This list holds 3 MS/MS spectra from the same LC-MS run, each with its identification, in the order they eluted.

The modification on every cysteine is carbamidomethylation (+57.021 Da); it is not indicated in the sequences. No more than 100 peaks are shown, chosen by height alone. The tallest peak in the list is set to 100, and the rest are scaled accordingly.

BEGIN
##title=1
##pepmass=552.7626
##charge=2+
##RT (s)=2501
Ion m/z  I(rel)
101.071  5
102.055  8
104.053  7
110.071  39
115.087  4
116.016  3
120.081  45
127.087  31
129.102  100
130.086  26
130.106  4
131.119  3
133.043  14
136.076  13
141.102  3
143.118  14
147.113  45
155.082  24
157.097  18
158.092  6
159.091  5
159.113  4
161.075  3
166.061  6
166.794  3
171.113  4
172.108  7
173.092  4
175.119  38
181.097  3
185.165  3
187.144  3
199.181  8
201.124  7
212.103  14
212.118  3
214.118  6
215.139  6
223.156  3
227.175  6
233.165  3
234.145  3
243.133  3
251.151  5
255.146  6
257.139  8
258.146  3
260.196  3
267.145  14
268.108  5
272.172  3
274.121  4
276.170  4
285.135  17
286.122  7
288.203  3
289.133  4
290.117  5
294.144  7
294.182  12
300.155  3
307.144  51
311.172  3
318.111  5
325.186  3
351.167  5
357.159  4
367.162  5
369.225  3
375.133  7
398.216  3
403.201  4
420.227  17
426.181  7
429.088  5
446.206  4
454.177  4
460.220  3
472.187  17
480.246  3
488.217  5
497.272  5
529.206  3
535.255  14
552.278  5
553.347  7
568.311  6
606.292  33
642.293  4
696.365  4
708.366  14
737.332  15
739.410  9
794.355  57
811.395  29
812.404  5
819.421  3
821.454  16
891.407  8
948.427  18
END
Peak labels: 147.113 [y1]; 307.144 [y2]; 420.227 [y3]; 535.255 [y4]; 606.292 [y5]; 737.332 [y6]; 794.355 [y7]; 891.407 [y8]; 446.206 [y8^2+]; 948.427 [y9]; 157.097 [b1]; 214.118 [b2]; 311.172 [b3]; 130.086 [y1-17]; 289.133 [y2-18]; 290.117 [y2-17]; 403.201 [y3-17]; 129.102 [a1]; 127.087 [int. GP-28]; 155.082 [int. GP]; 212.103 [int. GPG]; 274.121 [int. IC]; 286.122 [int. PGM]; 300.155 [int. ADI]; 318.111 [int. MAD]; 357.159 [int. PGMA]; 375.133 [int. GMAD]; 472.187 [int. PGMAD]; 104.053 [M immonium]; 133.043 [C(cam) immonium]; 130.106 [a1 13C]
Best match: [+43.0058]-LGPGMADICK
Chance of being right: 0.99

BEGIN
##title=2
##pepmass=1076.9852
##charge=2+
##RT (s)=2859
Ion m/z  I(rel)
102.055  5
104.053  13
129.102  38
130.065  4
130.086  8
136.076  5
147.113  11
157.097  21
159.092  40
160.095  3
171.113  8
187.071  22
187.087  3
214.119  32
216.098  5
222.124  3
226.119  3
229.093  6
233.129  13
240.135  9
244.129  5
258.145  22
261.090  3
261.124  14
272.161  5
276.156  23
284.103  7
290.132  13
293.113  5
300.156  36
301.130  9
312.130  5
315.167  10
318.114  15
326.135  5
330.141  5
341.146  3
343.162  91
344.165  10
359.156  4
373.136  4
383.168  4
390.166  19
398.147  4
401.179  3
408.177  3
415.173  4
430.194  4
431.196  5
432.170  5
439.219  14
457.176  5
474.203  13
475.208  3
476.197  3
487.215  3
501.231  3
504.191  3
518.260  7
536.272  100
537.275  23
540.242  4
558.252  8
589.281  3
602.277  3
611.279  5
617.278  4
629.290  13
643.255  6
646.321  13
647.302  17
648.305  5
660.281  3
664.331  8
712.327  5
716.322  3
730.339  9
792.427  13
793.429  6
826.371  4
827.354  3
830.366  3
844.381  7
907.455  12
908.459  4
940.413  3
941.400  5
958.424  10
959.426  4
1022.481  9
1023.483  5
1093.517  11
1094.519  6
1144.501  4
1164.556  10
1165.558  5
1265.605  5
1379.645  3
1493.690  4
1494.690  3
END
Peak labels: 147.113 [y1]; 276.156 [y2]; 439.219 [y3]; 536.272 [y4]; 664.331 [y5]; 792.427 [y6]; 907.455 [y7]; 1022.481 [y8]; 1093.517 [y9]; 1164.556 [y10]; 1265.605 [y11]; 1379.645 [y12]; 1493.690 [y13]; 157.097 [b1]; 214.119 [b2]; 343.162 [b3]; 474.203 [b4]; 660.281 [b5]; 130.086 [y1-17]; 258.145 [y2-18]; 518.260 [y4-18]; 646.321 [y5-18]; 647.302 [y5-17]; 129.102 [a1]; 315.167 [a3]; 187.071 [int. GE]; 216.098 [int. NT]; 226.119 [int. QP]; 229.093 [int. NN]; 233.129 [int. PY-28]; 244.129 [int. DK]; 261.090 [int. EM]; 261.124 [int. PY]; 293.113 [int. YE]; 301.130 [int. WN]; 312.130 [int. NNT-18]; 318.114 [int. GEM]; 330.141 [int. NNT]; 359.156 [int. DDK]; 373.136 [int. AADD]; 390.166 [int. PYE]; 401.179 [int. NNTA]; 415.173 [int. WNN]; 430.194 [int. ADDK]; 432.170 [int. MWN]; 487.215 [int. DDKQ]; 504.191 [int. GEMW]; 102.055 [E immonium]; 104.053 [M immonium]; 136.076 [Y immonium]; 159.092 [W immonium]; 160.095 [W immonium 13C]; 344.165 [b3 13C]; 475.208 [b4 13C]; 537.275 [y4 13C]; 648.305 [y5-17 13C]; 793.429 [y6 13C]; 908.459 [y7 13C]; 1023.483 [y8 13C]; 1094.519 [y9 13C]; 1165.558 [y10 13C]; 1494.690 [y13 13C]
Best match: [+43.0058]-LGEMWNNTAADDKQPYEK
Chance of being right: 0.99

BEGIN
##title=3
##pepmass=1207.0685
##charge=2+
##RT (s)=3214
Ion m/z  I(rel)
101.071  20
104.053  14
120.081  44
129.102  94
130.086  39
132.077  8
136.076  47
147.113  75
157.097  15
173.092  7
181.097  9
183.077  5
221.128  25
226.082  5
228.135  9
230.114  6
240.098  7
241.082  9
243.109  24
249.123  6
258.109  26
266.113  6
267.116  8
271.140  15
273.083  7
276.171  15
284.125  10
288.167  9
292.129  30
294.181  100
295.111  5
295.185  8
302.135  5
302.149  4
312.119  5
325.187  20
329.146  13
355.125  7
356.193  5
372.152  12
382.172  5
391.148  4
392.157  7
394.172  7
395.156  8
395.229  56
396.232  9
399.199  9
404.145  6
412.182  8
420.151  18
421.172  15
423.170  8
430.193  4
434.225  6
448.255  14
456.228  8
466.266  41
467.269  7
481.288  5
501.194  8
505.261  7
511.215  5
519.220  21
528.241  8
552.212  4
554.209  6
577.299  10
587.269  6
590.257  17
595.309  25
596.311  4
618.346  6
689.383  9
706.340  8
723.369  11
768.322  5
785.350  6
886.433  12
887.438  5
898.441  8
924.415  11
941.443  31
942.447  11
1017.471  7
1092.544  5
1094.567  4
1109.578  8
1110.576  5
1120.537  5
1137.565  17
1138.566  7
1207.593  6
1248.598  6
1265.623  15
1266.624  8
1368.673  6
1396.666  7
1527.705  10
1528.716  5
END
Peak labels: 147.113 [y1]; 294.181 [y2]; 395.229 [y3]; 466.266 [y4]; 595.309 [y5]; 723.369 [y6]; 886.433 [y7]; 1017.471 [y8]; 157.097 [b1]; 271.140 [b2]; 399.199 [b3]; 528.241 [b4]; 785.350 [b6]; 941.443 [b7]; 1137.565 [b9]; 1265.623 [b10]; 1396.666 [b11]; 1527.705 [b12]; 130.086 [y1-17]; 276.171 [y2-18]; 448.255 [y4-18]; 577.299 [y5-18]; 706.340 [y6-17]; 382.172 [b3-17]; 511.215 [b4-17]; 768.322 [b6-17]; 924.415 [b7-17]; 1120.537 [b9-17]; 1248.598 [b10-17]; 129.102 [a1]; 1109.578 [a9]; 1368.673 [a11]; 173.092 [int. AT]; 221.128 [int. TF-28]; 228.135 [int. VQ]; 230.114 [int. QE-28]; 240.098 [int. QE-18]; 243.109 [int. NQ]; 249.123 [int. TF]; 258.109 [int. QE]; 267.116 [int. MY-28]; 284.125 [int. EAT-18]; 292.129 [int. YQ]; 295.111 [int. MY]; 302.135 [int. EAT]; 325.187 [int. PVQ]; 329.146 [int. QEA]; 372.152 [int. NQE]; 391.148 [int. QMM]; 421.172 [int. YQE]; 423.170 [int. MYQ]; 430.193 [int. QEAT]; 456.228 [int. PVQM]; 481.288 [int. QRPV]; 501.194 [int. NQEE]; 552.212 [int. MYQE]; 554.209 [int. QMMY]; 587.269 [int. PVQMM]; 101.071 [Q immonium]; 104.053 [M immonium]; 120.081 [F immonium]; 136.076 [Y immonium]; 295.185 [y2 13C]; 396.232 [y3 13C]; 467.269 [y4 13C]; 596.311 [y5 13C]; 887.438 [y7 13C]; 942.447 [b7 13C]; 1110.576 [a9 13C]; 1138.566 [b9 13C]; 1266.624 [b10 13C]; 1528.716 [b12 13C]
Best match: [+43.0058]-INQEEQRPVQMMYQEATFK
Chance of being right: 0.99

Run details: Sample species: Homo sapiens. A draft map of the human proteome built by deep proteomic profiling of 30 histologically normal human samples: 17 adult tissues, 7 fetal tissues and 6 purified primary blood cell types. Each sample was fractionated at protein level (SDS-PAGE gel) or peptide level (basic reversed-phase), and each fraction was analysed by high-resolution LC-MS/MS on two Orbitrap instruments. Recorded for this sample: clinical group: histologically normal; time: adult; material: CD4+ T cells; extract: basic reversed-phase peptide fractionation; method: basic reversed-phase fractionation, LTQ Orbitrap Velos; fraction: 04. For digestion, trypsin was used. The experiment used HCD for fragmentation.